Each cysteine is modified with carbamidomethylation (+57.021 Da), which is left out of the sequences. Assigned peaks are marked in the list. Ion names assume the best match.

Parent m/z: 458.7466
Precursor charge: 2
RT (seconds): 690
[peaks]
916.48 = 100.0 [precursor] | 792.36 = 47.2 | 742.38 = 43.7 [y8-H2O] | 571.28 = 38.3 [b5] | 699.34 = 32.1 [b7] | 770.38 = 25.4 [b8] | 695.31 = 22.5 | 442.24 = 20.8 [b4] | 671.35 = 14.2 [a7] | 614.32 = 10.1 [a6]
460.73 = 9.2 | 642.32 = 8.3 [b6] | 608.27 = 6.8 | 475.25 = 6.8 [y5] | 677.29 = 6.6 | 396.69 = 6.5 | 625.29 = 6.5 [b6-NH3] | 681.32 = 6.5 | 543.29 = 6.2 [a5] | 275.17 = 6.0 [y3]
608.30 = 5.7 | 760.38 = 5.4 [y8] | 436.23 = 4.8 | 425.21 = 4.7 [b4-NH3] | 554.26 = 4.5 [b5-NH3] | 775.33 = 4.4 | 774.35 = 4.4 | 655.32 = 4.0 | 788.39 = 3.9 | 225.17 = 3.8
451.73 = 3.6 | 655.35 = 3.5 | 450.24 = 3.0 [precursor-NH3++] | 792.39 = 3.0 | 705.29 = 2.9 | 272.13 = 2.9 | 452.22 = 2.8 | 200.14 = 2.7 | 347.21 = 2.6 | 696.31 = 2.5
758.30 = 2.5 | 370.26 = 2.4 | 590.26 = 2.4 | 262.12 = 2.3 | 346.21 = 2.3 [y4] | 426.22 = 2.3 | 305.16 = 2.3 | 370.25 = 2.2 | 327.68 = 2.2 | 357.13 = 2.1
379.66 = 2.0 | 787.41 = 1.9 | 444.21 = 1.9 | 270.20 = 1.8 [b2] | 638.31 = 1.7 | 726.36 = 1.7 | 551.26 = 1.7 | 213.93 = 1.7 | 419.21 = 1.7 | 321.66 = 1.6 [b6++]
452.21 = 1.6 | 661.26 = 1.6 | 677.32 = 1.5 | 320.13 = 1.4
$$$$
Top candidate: RLGDEAGAK
ID confidence: confident
Formula: C37H65N13O14
Calculated mass: 915.4774 Da
Precursor error: +1.4 ppm
Matched intensity: 63%
Backbone bonds with an ion: 7 of 8
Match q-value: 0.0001
Order not shown by the fragments: G3-D4

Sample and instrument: Sample species: Caulobacter vibrioides NA1000. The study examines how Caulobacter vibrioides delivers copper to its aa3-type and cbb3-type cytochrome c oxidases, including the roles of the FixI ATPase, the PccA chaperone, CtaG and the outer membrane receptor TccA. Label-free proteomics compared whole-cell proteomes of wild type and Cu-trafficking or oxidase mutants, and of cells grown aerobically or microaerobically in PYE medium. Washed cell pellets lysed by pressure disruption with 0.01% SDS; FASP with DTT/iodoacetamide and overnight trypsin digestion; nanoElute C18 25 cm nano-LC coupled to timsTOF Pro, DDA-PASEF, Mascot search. The sample: strain: NA1000; material: whole cells. Protein cleavage by trypsin. The instrument used was timsTOF Pro.